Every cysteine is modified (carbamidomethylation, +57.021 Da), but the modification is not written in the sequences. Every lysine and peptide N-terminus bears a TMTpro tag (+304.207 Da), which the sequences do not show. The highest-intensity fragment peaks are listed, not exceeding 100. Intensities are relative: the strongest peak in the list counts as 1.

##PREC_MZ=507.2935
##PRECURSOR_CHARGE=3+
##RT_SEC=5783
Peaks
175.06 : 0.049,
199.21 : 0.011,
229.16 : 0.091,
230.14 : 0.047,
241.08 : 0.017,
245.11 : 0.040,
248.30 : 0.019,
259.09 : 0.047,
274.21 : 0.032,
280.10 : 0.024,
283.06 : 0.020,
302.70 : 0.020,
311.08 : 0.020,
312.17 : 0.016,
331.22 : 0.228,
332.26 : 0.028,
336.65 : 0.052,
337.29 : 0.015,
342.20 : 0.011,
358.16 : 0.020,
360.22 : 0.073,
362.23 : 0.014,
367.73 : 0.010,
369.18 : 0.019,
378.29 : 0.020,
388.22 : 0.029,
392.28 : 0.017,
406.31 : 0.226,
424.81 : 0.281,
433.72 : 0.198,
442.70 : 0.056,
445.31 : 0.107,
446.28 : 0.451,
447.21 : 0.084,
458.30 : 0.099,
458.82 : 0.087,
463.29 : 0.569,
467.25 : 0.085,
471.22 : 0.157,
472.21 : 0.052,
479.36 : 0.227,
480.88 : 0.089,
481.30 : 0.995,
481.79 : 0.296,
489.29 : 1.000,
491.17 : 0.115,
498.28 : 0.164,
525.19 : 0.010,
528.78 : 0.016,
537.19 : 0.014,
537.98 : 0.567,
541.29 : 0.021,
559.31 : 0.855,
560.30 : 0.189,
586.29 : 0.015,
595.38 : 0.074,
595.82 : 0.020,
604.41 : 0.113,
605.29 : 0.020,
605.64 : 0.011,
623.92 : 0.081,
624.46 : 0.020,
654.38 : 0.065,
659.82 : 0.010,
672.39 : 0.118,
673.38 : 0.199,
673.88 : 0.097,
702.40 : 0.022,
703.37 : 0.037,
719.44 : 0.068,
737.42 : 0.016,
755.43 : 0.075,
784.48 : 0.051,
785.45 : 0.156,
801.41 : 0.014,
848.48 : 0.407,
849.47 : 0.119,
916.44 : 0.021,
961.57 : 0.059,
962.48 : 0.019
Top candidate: SVLDEIIDGVR
Confidence in the match: high, 99%
Molecular formula: C60[13C]7H115N15[15N]2O22
Monoisotopic mass: 1518.8578 Da
Backbone bonds with an ion: 9 of 10
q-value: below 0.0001
From protein: Indole-3-glycerol phosphate synthase (trpC, A0A291Q6C1)
Position in protein: 2-12
Protein's organism: Streptomyces formicae
Neutral mass: 1518.859 Da
Peak annotations: 175.06 y1, 274.21 y2, 280.10 y5^2, 331.22 y3, 336.65 y6^2, 424.81 b5^2, 446.28 y4, 447.21 y4 M+1, 458.82 y8^2, 463.29 a2, 481.30 b6^2, 491.17 b2, 537.98 b7^2, 541.29 y5-H2O, 559.31 y5, 560.30 y5 M+1, 595.38 b8^2, 604.41 b3, 605.29 b3 M+1, 623.92 b9^2, 654.38 y6-H2O, 672.39 y6, 673.38 b10^2, 719.44 b4, 784.48 y7-NH3, 801.41 y7, 848.48 b5, 849.47 b5 M+1, 916.44 y8, 961.57 b6, 962.48 b6 M+1

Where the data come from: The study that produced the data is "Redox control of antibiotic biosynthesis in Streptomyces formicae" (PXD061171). Species of origin: Streptomyces formicae. The protease here was trypsin. The spectra come from Orbitrap Eclipse, and fragmentation was by CID. Fragment masses are of low resolution, good to about 0.5 m/z.